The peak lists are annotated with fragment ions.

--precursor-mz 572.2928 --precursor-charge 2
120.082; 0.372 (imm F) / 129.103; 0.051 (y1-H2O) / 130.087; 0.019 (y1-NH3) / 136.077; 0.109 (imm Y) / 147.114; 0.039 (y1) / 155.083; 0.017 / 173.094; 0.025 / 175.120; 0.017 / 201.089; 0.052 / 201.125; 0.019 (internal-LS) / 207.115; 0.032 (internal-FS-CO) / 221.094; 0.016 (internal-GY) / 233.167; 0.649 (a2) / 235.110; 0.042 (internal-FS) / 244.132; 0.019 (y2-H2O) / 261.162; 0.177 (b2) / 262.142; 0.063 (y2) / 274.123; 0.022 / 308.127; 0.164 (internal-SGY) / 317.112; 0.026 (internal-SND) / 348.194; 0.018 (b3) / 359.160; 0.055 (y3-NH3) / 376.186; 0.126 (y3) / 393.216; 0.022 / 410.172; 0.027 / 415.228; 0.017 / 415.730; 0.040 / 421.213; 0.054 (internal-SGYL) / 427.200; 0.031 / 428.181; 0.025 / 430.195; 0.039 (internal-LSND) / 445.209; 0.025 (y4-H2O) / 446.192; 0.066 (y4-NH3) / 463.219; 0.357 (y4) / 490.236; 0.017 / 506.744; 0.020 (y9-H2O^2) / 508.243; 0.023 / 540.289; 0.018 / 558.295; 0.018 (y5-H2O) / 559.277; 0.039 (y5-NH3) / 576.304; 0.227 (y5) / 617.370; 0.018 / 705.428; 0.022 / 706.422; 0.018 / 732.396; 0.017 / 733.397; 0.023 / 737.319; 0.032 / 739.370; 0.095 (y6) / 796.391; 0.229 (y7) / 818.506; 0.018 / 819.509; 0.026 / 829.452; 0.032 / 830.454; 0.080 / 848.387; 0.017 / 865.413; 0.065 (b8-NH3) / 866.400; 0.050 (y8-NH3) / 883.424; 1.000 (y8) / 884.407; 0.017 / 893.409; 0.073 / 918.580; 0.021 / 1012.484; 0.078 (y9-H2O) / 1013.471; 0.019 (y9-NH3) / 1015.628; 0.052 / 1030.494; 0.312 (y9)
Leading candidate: IFSGYLSNDK
Probability correct: 0.99
Elemental formula: C52H78N12O17
Error: +9.0 ppm
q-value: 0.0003
Order not fixed by the main ion series: none

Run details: Digestion protease: trypsin. For these measurements the instrument was Orbitrap Fusion Lumos and fragmentation was done by HCD.